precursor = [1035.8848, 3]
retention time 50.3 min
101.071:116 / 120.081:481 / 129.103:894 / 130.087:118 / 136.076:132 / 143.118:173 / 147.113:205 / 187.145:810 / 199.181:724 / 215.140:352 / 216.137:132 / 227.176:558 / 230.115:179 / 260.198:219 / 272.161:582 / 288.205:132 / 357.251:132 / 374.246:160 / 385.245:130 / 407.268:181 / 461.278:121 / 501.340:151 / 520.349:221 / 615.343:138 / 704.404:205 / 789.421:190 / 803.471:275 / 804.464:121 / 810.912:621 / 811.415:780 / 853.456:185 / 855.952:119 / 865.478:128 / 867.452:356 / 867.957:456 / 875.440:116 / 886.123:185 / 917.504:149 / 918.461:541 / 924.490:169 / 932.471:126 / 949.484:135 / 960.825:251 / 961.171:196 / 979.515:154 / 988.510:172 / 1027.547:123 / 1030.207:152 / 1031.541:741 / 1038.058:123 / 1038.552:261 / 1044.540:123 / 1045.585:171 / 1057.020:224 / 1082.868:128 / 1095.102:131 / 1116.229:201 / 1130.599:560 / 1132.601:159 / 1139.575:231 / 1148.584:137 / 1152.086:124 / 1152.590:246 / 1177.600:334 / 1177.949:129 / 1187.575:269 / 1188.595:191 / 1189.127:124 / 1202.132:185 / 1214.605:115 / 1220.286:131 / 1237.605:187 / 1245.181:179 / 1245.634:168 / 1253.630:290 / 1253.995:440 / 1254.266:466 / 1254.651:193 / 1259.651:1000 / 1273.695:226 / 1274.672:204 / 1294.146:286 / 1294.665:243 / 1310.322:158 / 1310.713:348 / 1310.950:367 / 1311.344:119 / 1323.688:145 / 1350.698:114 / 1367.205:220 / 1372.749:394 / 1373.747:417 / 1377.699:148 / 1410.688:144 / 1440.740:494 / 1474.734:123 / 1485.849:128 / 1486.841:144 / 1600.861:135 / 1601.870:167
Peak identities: 101.071 -> Q immonium, 120.081 -> F immonium, 129.103 -> y1-18, 130.087 -> y1-17, 147.113 -> y1, 199.181 -> a2, 227.176 -> b2, 260.198 -> y2, 374.246 -> b3, 407.268 -> y3, 461.278 -> b4, 520.349 -> y4, 704.404 -> b6, 789.421 -> y7, 803.471 -> b7, 810.912 -> b14(2+), 811.415 -> b14(2+)+i, 867.452 -> b15(2+), 867.957 -> b15(2+)+i, 918.461 -> y8, 979.515 -> y17(2+), 988.510 -> b17(2+), 1030.207 -> parent-17(3+), 1031.541 -> y9, 1038.058 -> b18(2+), 1038.552 -> b18(2+)+i, 1130.599 -> y10, 1148.584 -> b10, 1152.086 -> y20(2+), 1152.590 -> y20(2+)+i, 1259.651 -> y11, 1372.749 -> y12, 1373.747 -> y12+i, 1377.699 -> b12, 1485.849 -> y13, 1486.841 -> y13+i, 1600.861 -> y14, 1601.870 -> y14+i
Match: IIFSKDVSEETQKDIIEVLEN[Ammonia-loss]GDIFLK (0.70)
Observed mass: 3104.633 Da

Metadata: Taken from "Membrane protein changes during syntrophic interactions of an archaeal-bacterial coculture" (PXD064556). The study covers Nitratidesulfovibrio vulgaris str. Hildenborough and Methanococcus maripaludis S2. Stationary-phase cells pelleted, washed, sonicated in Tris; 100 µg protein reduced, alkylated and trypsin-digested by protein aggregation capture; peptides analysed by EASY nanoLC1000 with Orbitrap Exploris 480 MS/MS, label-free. Sample conditions: treatment: monoculture; material: whole cells; medium: CCMA medium, anaerobic, 37 °C; time: stationary phase. Cleavage enzyme: trypsin. Fragment spectra were generated by HCD and measured on Orbitrap Exploris 480.